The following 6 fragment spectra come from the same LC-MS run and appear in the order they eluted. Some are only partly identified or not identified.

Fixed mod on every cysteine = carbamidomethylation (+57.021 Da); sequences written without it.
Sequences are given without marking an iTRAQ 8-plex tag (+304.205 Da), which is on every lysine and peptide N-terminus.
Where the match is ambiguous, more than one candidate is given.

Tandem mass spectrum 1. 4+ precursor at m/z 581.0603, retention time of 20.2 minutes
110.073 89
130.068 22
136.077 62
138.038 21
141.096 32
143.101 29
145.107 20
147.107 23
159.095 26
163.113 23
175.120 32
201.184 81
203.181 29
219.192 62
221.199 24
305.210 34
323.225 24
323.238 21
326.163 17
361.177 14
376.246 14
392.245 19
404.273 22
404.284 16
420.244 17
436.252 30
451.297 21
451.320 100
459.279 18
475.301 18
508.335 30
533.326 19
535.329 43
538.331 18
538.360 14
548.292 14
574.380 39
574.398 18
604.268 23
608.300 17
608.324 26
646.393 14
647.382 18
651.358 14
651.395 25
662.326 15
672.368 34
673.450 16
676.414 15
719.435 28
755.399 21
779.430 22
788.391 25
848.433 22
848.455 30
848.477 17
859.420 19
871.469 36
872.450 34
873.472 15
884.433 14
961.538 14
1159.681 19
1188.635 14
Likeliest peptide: MVHAEFIWTEPHSK at M+1
Reliability: very high, 99%
Marked peaks:
imm H: 110.07
b1: 436.25
y1: 451.32
b2: 535.33
y2: 538.36
y8^2+: 651.36
b3: 672.37
b5: 872.45
y7: 1188.64

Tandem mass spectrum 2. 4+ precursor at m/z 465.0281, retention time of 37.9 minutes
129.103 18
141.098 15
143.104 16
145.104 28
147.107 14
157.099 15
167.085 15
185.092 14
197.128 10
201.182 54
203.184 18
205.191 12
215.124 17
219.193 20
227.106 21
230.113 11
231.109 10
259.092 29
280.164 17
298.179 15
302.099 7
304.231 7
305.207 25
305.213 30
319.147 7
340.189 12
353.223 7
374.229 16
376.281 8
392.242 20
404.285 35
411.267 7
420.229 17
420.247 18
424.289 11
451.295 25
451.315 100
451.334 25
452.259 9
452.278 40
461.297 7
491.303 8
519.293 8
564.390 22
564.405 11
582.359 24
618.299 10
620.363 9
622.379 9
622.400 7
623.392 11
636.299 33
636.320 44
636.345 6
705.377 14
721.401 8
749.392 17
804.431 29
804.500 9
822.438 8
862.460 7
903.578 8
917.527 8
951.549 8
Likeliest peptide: SVETTLAELGVK at M+2
Reliability: very high, 99%
Marked peaks:
b1: 392.24
y1: 451.32
y6-NH3^2+: 452.28
b2: 491.30
b3: 620.36
b4: 721.40
b5-H2O: 804.43
b5: 822.44
b6-H2O: 917.53

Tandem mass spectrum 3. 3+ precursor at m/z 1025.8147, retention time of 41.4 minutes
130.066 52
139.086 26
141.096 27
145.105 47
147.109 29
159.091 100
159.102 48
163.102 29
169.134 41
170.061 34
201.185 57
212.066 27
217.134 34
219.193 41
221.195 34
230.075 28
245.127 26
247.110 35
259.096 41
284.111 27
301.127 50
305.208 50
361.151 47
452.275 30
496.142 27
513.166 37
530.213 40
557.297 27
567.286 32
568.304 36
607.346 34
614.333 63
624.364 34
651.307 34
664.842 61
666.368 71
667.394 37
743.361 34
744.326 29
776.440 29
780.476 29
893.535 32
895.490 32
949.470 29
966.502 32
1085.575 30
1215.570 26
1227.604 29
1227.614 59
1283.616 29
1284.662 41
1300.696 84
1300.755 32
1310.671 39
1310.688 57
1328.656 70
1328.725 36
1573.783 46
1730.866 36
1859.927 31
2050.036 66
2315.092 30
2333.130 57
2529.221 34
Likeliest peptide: YRPSSAFNTPFWTTNSGNPVWNNN
Reliability: high, 90%
Marked peaks:
imm W: 159.09
y2-NH3: 230.08
y3: 361.15
b7^2+: 557.30
b2-NH3: 607.35
b8^2+: 614.33
b2: 624.36
b9^2+: 664.84
y6: 743.36
b5: 895.49
b19^2+: 1215.57
b8: 1227.61
b9-H2O: 1310.69
b13: 1859.93
b18-H2O: 2315.09
b18: 2333.13
b20: 2529.22

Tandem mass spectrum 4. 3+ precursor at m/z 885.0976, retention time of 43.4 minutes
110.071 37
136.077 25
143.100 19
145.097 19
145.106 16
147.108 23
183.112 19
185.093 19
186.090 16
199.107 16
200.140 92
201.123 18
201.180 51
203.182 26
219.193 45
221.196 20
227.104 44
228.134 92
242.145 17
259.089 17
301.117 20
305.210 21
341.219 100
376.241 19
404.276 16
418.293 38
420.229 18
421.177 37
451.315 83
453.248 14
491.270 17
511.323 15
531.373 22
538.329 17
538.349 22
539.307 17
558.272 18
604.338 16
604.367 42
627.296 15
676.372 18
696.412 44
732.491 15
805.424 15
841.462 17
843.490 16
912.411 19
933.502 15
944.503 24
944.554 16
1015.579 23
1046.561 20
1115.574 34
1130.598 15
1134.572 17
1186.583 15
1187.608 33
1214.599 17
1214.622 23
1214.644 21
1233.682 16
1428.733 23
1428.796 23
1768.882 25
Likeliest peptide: AYHEQLSVPEITNAVFEPSSM
Reliability: moderate, 80%
Marked peaks:
imm H: 110.07
imm Y: 136.08
y4: 421.18
a2: 511.32
b2: 539.31
b3: 676.37
b4: 805.42
b6: 1046.56
b7-H2O: 1115.57
b8-H2O: 1214.64

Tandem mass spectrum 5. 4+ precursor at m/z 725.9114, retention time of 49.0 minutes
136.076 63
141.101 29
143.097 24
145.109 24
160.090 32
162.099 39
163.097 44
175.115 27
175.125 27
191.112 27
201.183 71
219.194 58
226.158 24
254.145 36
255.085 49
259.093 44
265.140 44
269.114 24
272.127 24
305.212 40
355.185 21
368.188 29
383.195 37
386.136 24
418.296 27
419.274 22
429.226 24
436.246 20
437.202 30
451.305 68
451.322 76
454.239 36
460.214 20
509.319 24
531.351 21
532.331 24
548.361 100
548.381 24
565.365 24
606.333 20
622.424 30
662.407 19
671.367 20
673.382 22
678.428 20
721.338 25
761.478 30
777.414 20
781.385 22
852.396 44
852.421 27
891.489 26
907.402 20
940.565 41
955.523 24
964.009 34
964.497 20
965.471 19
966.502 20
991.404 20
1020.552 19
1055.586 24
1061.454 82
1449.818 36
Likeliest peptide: MTEDAISKLEEALVVNPK at M+1
Reliability: very high, 99%
Marked peaks:
y1^2+: 226.16
cleaved tag: 305.21
b1: 436.25
y1: 451.32
y2-NH3: 531.35
y2: 548.36
y3: 662.41
y4: 761.48
b4: 781.39
b5: 852.40
b12-NH3^2+: 955.52
b12^2+: 964.01
b6: 965.47
b13^2+: 1020.55

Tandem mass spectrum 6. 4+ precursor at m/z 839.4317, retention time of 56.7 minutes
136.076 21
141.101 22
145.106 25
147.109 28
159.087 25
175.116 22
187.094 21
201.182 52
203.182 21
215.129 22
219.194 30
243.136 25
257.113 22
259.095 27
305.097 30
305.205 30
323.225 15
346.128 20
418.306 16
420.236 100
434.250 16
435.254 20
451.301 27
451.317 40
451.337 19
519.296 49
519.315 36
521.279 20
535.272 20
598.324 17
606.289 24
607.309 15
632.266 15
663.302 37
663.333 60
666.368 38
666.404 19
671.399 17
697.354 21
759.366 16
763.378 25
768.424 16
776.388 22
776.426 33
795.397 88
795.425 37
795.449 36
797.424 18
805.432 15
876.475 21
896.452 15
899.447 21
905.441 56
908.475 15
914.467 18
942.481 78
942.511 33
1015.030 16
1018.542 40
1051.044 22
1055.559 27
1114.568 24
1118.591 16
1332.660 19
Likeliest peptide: DVFEFLAQASQLRPDSQVLEIGCGTLR at M+1
Reliability: high, 85%
Marked peaks:
y1: 175.12
y4-NH3^2+: 215.13
b1: 420.24
b2: 519.32
y5: 606.29
y6: 663.33
b3: 666.37
y7-NH3: 759.37
y7: 776.39
b4: 795.43
y8: 905.44
b5: 942.48
y18^2+: 1015.03
y9: 1018.54
b6: 1055.56
y20^2+: 1114.57
y12: 1332.66

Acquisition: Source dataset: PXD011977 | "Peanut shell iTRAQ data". The sample is from Arachis hypogaea. Sample conditions: run type: fraction series; material: shell; extract: high-pH reversed-phase peptide fraction; itraq channels: mixed treatment conditions. Peptides were produced with trypsin as the protease. The peptides were measured on TripleTOF 5600.